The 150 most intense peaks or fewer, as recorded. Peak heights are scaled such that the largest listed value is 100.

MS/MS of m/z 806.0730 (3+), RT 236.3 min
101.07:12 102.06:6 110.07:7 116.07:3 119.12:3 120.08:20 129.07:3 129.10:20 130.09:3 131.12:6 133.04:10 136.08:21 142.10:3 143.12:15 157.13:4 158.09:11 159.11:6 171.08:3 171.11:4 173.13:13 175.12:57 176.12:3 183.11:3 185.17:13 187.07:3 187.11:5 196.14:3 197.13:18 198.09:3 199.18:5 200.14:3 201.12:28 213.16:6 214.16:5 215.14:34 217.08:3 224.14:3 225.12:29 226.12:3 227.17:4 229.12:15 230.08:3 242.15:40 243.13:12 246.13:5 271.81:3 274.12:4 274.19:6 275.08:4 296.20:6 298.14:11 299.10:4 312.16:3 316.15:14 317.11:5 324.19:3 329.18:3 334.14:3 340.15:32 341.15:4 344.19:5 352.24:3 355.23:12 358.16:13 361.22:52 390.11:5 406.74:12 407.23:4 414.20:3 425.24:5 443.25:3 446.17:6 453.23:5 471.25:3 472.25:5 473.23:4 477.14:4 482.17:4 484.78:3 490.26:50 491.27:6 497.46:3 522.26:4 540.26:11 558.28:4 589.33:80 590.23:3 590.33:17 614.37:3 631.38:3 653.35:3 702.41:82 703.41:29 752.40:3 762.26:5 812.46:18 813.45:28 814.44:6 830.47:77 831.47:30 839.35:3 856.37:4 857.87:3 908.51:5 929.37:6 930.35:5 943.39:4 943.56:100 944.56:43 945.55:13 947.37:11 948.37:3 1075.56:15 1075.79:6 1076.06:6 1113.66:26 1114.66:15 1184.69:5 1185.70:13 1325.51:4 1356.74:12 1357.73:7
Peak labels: 101.07: immonium Q; 102.06: a1+; 129.07: internal-AG; 133.04: immonium C(cam); 143.12: internal-LG-CO; 158.09: y1-NH3+; 159.11: internal-SV-CO; 171.11: internal-LG; 173.13: internal-LS-CO; 175.12: y1+; 176.12: y1+ isotope; 183.11: internal-LS-H2O; 185.17: internal-LV-CO; 187.07: internal-DA; 187.11: internal-SV; 199.18: internal-IL-CO; 201.12: internal-LS; 213.16: internal-LV; 214.16: internal-LQ-CO; 215.14: a2+; 217.08: internal-ES; 225.12: b2-H2O+; 227.17: internal-IL; 229.12: internal-LD; 230.08: internal-N[Deamidated]N; 242.15: internal-LQ; 243.13: b2+; 246.13: internal-C[Carbamidomethyl]L-CO; 274.12: internal-C[Carbamidomethyl]L; 274.19: y2+; 275.08: internal-NC[Carbamidomethyl]; 298.14: internal-DLS-H2O; 299.10: internal-SN[Deamidated]N-H2O; 316.15: internal-DLS; 317.11: internal-SN[Deamidated]N; 340.15: b3-H2O+; 344.19: y3-NH3+; 355.23: internal-ILQ; 358.16: b3+; 361.22: y3+; 390.11: internal-N[Deamidated]NC[Carbamidomethyl]; 406.74: y7-H2O++; 443.25: a4+; 446.17: internal-C[Carbamidomethyl]LGD; 453.23: b4-H2O+; 471.25: b4+; 472.25: y4-H2O+; 473.23: y4-NH3+; 477.14: internal-SN[Deamidated]NC[Carbamidomethyl]; 490.26: y4+; 491.27: y4+ isotope; 540.26: b5-H2O+; 558.28: b5+; 589.33: y5+; 590.33: y5+ isotope; 702.41: y6+; 703.41: y6+ isotope; 812.46: y7-H2O+; 813.45: y7-NH3+; 830.47: y7+; 831.47: y7+ isotope; 929.37: b8-H2O+; 930.35: b8-NH3+; 943.56: y8+; 944.56: y8+ isotope; 947.37: b8+; 948.37: b8+ isotope; 1113.66: y10+; 1356.74: y13+
Suggested sequence: ELDLSN[Deamidated]NC[Carbamidomethyl]LGDAGILQLVESVR 65%; else ELDLSNN[Deamidated]C[Carbamidomethyl]LGDAGILQLVESVR 30%
The site of the modification is ambiguous.
From protein: Ribonuclease inhibitor (RNH1, P13489) | Residues: 402-423 | Observed mass: 2415.197 Da

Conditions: Taxonomy: Homo sapiens. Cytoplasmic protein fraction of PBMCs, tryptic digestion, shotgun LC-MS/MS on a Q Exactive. Sample details: material: peripheral blood mononuclear cells; treatment: inflammatory stimulation; extract: cytoplasmic protein fraction; method: Q Exactive, shotgun LC-MS/MS. Protein digestion was performed with trypsin. Fragmentation used: HCD.